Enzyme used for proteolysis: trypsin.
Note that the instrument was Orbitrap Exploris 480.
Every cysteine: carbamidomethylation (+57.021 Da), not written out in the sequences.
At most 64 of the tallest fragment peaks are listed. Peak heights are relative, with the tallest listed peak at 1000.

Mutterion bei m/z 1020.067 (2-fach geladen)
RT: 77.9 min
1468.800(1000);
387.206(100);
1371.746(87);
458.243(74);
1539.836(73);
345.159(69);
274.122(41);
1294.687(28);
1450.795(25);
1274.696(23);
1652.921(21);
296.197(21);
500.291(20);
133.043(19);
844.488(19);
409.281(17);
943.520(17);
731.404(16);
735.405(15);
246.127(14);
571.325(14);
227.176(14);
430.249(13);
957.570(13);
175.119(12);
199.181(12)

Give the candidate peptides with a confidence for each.
IICLAPPSTEILSALGLDR
Est. probability: 99%
Close rivals: nothing close

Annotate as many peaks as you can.
C(cam) immonium	133.043
y1	175.119
a2	199.181
b2	227.176
int(IC-CO)	246.127
int(IC)	274.122
int(CLA)	345.159
b3	387.206
int(ICLA)	458.243
b4	500.291
b5	571.325
y7	731.404
y8	844.488
y9	957.570
y12	1274.696
y13	1371.746
y14-H2O	1450.795
y14	1468.800
y15	1539.836
y16	1652.921

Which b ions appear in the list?
b2, b3, b4 and b5.

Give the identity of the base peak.
m/z 1468.800 is labelled y14, which refers to the last 14 residues (PPSTEILSALGLDR), charge 1+.